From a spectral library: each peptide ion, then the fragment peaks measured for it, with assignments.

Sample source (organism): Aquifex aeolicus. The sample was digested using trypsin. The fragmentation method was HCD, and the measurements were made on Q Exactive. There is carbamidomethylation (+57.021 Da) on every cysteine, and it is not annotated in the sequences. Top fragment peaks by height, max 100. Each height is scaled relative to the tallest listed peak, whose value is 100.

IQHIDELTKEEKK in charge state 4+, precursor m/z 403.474
157.013 21
164.814 9
166.962 11
169.194 10
173.128 16
175.119 30
185.081 44
185.165 34
187.144 13
201.123 43
209.104 13
215.139 13
221.103 20
221.127 10
248.114 14
249.098 29
259.155 16
275.208 23 y2
289.650 16
329.530 10
350.130 11
362.186 12 b3-NH3
372.661 12
379.210 22 b3
381.169 12
382.175 15
420.993 22
438.267 13 y7++
457.912 11
477.209 12
480.747 14
481.242 19
487.928 20
488.260 33
492.272 13
493.933 35
494.264 100 y8-NH3++
500.246 11
502.782 18 y8++
538.775 16
560.298 32 y9++
578.292 38
592.333 13
593.298 13
606.247 17
616.844 14 y10++
620.753 13
762.440 16 y6
Estimated probability: 0.99

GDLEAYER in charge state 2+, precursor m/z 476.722
155.081 2
158.092 2 y1-NH3
169.061 6
173.056 7 b2
175.119 32 y1
198.087 6
199.072 2
200.139 10
201.123 9
207.112 3 internal AY-CO
208.070 2
215.139 15 internal LE-CO
225.099 4
227.102 2
233.165 22
235.108 3 internal AY
237.123 6
240.133 11
243.134 18 internal LE
244.092 6
245.961 2
246.181 2
257.959 2
258.143 3 a3
261.159 2
269.124 3
286.138 12 b3
287.135 3 y2-NH3
293.112 3 internal YE
298.189 2
302.099 3
304.162 8 y2
311.172 11
317.217 3
329.181 2
332.887 2
339.165 3
346.140 2
369.176 4
383.113 2
390.697 3 y6++
396.189 8
396.318 2
415.179 3 b4
425.262 15
443.732 2
446.188 4
450.198 2 y3-NH3
467.221 25 y3
467.713 3 precursor-H2O++
467.770 2
482.284 3
500.748 3
501.244 5
509.282 2
538.263 100 y4
538.342 5
590.312 4
595.367 33
595.452 3
614.291 9
649.296 16 y5-H2O
649.812 5
667.304 85 y5
667.419 3
691.360 28
723.349 3
724.343 2
765.480 3
780.387 16 y6
804.453 2
Estimated probability: 0.99